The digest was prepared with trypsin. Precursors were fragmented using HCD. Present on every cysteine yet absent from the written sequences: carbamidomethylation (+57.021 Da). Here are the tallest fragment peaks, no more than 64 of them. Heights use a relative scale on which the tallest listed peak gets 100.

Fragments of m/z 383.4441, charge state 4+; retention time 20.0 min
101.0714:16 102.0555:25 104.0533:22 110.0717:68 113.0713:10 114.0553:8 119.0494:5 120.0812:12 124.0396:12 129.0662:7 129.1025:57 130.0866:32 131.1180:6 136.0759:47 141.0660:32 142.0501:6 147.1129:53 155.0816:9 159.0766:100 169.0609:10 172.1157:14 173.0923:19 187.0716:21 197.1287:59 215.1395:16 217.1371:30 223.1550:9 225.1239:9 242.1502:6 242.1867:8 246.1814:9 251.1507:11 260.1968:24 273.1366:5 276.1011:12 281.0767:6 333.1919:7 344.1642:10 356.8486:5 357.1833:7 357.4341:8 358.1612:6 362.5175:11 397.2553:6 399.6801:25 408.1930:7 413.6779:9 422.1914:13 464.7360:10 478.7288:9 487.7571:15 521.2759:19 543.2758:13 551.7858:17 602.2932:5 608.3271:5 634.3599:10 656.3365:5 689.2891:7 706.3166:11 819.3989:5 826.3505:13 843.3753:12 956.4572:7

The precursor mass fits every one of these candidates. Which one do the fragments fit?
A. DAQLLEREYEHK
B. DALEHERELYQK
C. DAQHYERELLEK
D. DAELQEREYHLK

Answer: D (DAELQEREYHLK). b and y ions with a match: 2 for A, 3 for B, 2 for C and 7 for D.

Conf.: 0.99
Labelled peaks:
  159.0766 a2+
  110.0717 imm(H)
  129.1025 y1-H2O+
  147.1129 y1+
  136.0759 imm(Y)
  130.0866 y1-NH3+
  102.0555 imm(E)
  260.1968 y2+
  187.0716 b2+
  551.7858 y8++
  101.0714 imm(Q)
  487.7571 y7++
  543.2758 y8-NH3++
  169.0609 b2-H2O+
  242.1867 y2-H2O+
  397.2553 y3+
  608.3271 y9++